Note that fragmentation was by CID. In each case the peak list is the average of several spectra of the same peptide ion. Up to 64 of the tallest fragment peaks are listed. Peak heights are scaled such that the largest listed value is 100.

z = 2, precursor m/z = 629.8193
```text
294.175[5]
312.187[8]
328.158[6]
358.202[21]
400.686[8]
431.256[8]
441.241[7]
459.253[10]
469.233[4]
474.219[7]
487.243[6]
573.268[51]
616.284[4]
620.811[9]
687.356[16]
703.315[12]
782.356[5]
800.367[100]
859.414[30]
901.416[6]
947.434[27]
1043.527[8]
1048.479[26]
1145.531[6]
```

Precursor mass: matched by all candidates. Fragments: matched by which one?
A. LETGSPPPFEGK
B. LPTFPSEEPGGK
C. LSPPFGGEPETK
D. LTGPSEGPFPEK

B fits best. Matching the b and y ions to the spectrum gives 2 for A, 14 for B, 2 for C and 2 for D.

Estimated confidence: firm, 99%
What each peak is: y8 (800.367); y11^2 (573.268); y9 (947.434); y10 (1048.479); y4 (358.202); y7 (703.315); b4 (459.253); a4 (431.256); b3 (312.187); y8^2 (400.686); b4-H2O (441.241); y9^2 (474.219); y11 (1145.531); b8 (901.416); y5 (487.243); y8-H2O (782.356); b3-H2O (294.175); y6 (616.284); y5-H2O (469.233)